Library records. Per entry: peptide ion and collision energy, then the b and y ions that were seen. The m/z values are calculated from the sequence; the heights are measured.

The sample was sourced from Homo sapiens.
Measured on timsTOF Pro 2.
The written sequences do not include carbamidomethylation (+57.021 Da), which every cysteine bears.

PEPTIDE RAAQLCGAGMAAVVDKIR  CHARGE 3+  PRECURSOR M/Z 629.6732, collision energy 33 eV
315.700|25 y5(2+);365.235|100 y6(2+);379.192|43 b7(2+);414.711|11 b8(2+);416.298|41 y3
427.241|32 b4;443.222|29 b9(2+);508.742|60 b10(2+);531.325|65 y4;540.325|31 b5
544.260|32 b11(2+);579.779|47 b12(2+);630.393|65 y5;700.356|23 b6;729.462|67 y6
757.377|10 b7;800.408|27 b16(2+);800.499|85 y7;871.536|59 y8;885.436|40 b9
1002.576|27 y9;1016.476|11 b10;1059.598|20 y10;1158.551|21 b12;1187.656|24 y12
1257.619|11 b13

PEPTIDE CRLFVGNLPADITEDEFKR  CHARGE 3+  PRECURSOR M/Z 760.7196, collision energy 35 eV
303.214|24 y2;367.194|44 b6(2+);424.216|45 b7(2+);430.223|7 b3;450.282|6 y3
462.725|24 y7(2+);480.758|42 b8(2+);519.267|31 y8(2+);529.284|24 b9(2+);576.780|31 y9(2+)
577.292|37 b4;579.325|32 y4;612.299|17 y10(2+);622.316|21 b11(2+);660.825|69 y11(2+)
676.360|29 b5;678.858|19 b12(2+);694.352|28 y5;717.367|40 y12(2+);729.382|13 b13(2+)
733.381|12 b6;774.389|5 y13(2+);823.394|24 y6;847.424|90 b7;924.442|45 y7
960.508|100 b8;982.510|24 y17(2+);1037.526|23 y8;1152.553|26 y9;1223.590|5 y10
1243.625|19 b11;1320.643|28 y11;1356.709|13 b12;1457.757|13 b13

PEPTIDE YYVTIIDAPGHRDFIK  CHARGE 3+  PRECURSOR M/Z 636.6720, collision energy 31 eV
260.197|8 y2;327.134|60 b2;407.265|21 y3;426.202|7 b3;436.741|18 y7(2+)
485.267|60 y8(2+);520.785|100 y9(2+);522.292|28 y4;527.250|18 b4;578.299|54 y10(2+)
615.811|7 b11(2+);634.841|92 y11(2+);640.334|12 b5;678.393|12 y5;691.383|16 y12(2+)
741.907|38 y13(2+);791.441|79 y14(2+);815.452|9 y6;868.445|12 b7;872.474|18 y7
872.973|18 y15(2+);969.526|72 y8;1040.564|37 y9;1155.591|29 y10;1268.675|35 y11
1381.759|3 y12;1482.806|12 y13

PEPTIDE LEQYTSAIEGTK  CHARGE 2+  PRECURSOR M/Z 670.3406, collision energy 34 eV
243.134|54 b2;305.182|33 y3;371.193|90 b3;434.225|93 y4;534.256|64 b4
547.309|74 y5;618.346|72 y6;705.378|85 y7;722.336|15 b6;806.425|100 y8
906.457|15 b8;969.489|93 y9;1097.547|67 y10;1226.590|15 y11